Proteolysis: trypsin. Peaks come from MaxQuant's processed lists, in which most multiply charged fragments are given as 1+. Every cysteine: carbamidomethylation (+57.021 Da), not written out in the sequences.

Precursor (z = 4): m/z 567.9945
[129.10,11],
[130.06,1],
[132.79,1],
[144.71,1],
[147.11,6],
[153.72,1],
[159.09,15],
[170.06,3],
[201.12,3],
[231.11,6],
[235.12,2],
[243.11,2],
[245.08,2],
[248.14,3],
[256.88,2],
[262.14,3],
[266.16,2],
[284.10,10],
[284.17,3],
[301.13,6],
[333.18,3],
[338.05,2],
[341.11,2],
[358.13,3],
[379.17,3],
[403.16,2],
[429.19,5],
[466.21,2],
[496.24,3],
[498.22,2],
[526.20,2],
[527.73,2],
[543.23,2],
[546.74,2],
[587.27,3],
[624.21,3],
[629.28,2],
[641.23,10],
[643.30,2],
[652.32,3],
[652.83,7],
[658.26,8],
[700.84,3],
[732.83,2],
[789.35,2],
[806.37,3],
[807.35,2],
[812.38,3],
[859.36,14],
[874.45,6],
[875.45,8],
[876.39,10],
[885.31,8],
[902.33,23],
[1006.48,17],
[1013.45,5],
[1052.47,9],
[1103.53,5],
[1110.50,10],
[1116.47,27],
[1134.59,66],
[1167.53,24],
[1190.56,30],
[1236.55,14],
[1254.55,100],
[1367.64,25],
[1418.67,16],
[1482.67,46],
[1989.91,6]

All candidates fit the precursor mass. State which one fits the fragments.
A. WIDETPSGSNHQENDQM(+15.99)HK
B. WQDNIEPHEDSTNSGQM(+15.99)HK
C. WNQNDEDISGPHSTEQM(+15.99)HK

WNQNDEDISGPHSTEQM(+15.99)HK, candidate C. The number of matched b and y ions is 2 for A, 2 for B and 16 for C.

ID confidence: near certain
What each peak is: {"129.10": "y_1-H2O", "147.11": "y_1", "159.09": "imm. W", "201.12": "IS internal", "235.12": "PH internal", "243.11": "NQ internal", "245.08": "DE internal", "266.16": "y_2-H2O", "284.10": "b_2-NH3", "284.17": "y_2", "301.13": "b_2", "358.13": "QND internal", "379.17": "SGPH internal", "429.19": "b_3", "498.22": "y_8-H2O++", "526.20": "b_4-NH3", "543.23": "b_4", "546.74": "y_9-H2O++", "641.23": "b_5-NH3", "658.26": "b_5", "732.83": "y_13-H2O++", "789.35": "y_6", "806.37": "y_14++", "859.36": "y_7-NH3", "876.39": "y_7", "885.31": "b_7-NH3", "902.33": "b_7", "1013.45": "y_8", "1103.53": "y_10-CH4SO", "1110.50": "y_9", "1167.53": "y_10", "1190.56": "y_11-CH4SO", "1236.55": "y_11-H2O", "1254.55": "y_11", "1367.64": "y_12", "1418.67": "y_13-CH4SO", "1482.67": "y_13"}